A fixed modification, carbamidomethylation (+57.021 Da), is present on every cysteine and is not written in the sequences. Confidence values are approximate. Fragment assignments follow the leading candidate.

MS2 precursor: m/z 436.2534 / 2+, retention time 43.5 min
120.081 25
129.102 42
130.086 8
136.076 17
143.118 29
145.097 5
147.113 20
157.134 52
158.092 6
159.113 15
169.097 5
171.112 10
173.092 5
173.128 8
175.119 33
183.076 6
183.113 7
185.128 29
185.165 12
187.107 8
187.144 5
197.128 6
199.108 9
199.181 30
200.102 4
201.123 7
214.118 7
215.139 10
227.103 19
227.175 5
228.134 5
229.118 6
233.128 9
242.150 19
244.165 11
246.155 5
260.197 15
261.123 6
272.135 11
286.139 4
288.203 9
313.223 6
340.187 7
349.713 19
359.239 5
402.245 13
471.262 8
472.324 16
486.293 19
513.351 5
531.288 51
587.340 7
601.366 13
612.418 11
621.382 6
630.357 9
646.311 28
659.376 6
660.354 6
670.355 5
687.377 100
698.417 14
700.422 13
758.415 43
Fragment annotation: none
Assignment: not identified
Measured neutral mass: 870.492 Da

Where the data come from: Sample conditions: organism: human gut microbiota; material: fecal microbes (stool). The enzyme used for digestion was trypsin. The instrument in this experiment was Orbitrap Fusion; ions were fragmented by HCD.